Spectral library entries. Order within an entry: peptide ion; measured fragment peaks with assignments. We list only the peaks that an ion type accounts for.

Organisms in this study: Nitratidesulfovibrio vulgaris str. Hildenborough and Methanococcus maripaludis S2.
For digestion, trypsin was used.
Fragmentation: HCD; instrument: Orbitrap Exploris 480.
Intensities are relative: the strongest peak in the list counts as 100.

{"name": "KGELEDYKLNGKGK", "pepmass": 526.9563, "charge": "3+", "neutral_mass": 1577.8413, "peak_list": [[101.108,3,"a1+"],[129.102,100,"y1-H2O+"],[130.087,4,"y1-NH3+"],[136.076,15,"imm Y"],[147.113,5,"y1+"],[169.098,4,"b2-NH3+"],[186.124,12,"b2+"],[187.071,5,"GE internal"],[204.135,15,"y2+"],[215.140,2,"EL-CO internal"],[243.136,4,"EL internal"],[292.166,8,"YK internal"],[297.155,2,"b3-H2O+"],[298.139,4,"b3-NH3+"],[300.158,4,"GEL internal"],[308.692,5,"y6++"],[315.166,4,"b3+"],[332.229,3,"y3+"],[357.187,2,"NGKG internal"],[358.161,4,"LED internal"],[364.230,2,"y7-NH3++"],[371.240,2,"y4-H2O+"],[372.741,13,"y7++"],[389.251,8,"y4+"],[400.258,2,"a4+"],[405.249,2,"YKL internal"],[428.253,5,"b4+"],[445.761,6,"y8-NH3++"],[454.273,57,"y8++"],[486.270,5,"y5-NH3+"],[503.295,29,"y5+"],[511.785,5,"y9++"],[520.950,18,"parent-H2O+++"],[521.281,59,"parent-NH3+++"],[529.784,4,"b9-H2O++"],[530.278,4,"b9-NH3++"],[538.784,4,"b9++"],[539.281,4,"b5-H2O+"],[540.270,2,"b5-NH3+"],[557.293,6,"b5+"],[567.298,4,"y10-H2O++"],[576.313,5,"y10++"],[599.356,5,"y6-NH3+"],[616.379,64,"y6+"],[623.841,2,"y11-H2O++"],[632.850,12,"y11++"],[644.322,3,"a6+"],[654.305,5,"b6-H2O+"],[655.296,15,"b6-NH3+"],[672.321,51,"b6+"],[679.855,4,"b12-NH3++"],[688.362,9,"b12++"],[697.370,8,"y12++"],[707.872,4,"b13-H2O++"],[708.370,5,"b13-NH3++"],[716.875,9,"b13++"],[717.370,13,"y13-NH3++"],[725.882,58,"y13++"],[744.477,11,"y7+"],[807.387,5,"a7+"],[817.373,3,"b7-H2O+"],[818.365,3,"b7-NH3+"],[835.385,18,"b7+"],[907.538,4,"y8+"],[963.480,6,"b8+"],[1022.565,7,"y9+"],[1151.612,4,"y10+"],[1247.628,3,"b11+"]]}
Confidence: 99%

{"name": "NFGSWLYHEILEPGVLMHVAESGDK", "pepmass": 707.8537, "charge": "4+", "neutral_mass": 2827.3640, "peak_list": [[102.055,8,"imm E"],[110.072,20,"imm H"],[120.081,40,"imm F"],[129.103,16,"y1-H2O+"],[136.076,100,"imm Y"],[147.113,10,"y1+"],[159.092,11,"imm W"],[234.125,87,"a2+"],[262.119,19,"b2+"],[406.192,10,"y4+"],[421.704,16,"y8++"],[447.230,12,"y13+++"],[543.767,13,"y10++"],[606.275,21,"y6+"],[621.808,7,"y12++"],[670.340,84,"y13++"],[705.348,19,"b6+"],[725.858,7,"y14-H2O++"],[726.360,10,"y14-H2O++ M+1"],[791.403,7,"y15++"],[808.414,8,"b21+++"],[842.405,32,"y8+"],[847.949,8,"y16++"],[856.433,37,"b23+++"],[912.471,7,"y17++"],[973.445,18,"y9+"],[981.005,12,"y18++"],[981.499,16,"y18++ M+1"],[1086.529,17,"y10+"],[1339.676,19,"y13+"]]}
Confidence: 99%

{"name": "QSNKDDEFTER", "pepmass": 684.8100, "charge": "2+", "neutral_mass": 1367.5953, "peak_list": [[101.071,2,"a1+"],[175.120,8,"y1+"],[188.104,2,"a2+"],[198.088,4,"b2-H2O+"],[199.073,1,"b2-NH3+"],[216.099,3,"b2+"],[243.147,2,"NK internal"],[304.163,2,"y2+"],[312.132,2,"b3-H2O+"],[405.211,4,"y3+"],[440.227,2,"b4-H2O+"],[441.212,1,"b4-NH3+"],[520.241,5,"y8++"],[552.280,8,"y4+"],[555.253,2,"b5-H2O+"],[556.239,5,"b5-NH3+"],[568.747,2,"y9-NH3++"],[577.262,6,"y9++"],[611.776,1,"y10-H2O++"],[612.270,2,"y10-NH3++"],[620.778,7,"y10++"],[663.315,1,"y5-H2O+"],[670.282,2,"b6-H2O+"],[671.267,3,"b6-NH3+"],[675.803,68,"parent-H2O++"],[676.297,100,"parent-NH3++"],[681.323,12,"y5+"],[796.350,16,"y6+"],[800.313,1,"b7-NH3+"],[893.368,1,"y7-H2O+"],[894.356,1,"y7-NH3+"],[911.379,31,"y7+"],[1039.474,8,"y8+"],[1136.494,1,"y9-NH3+"],[1153.516,9,"y9+"],[1240.541,3,"y10+"]]}
Confidence: 99%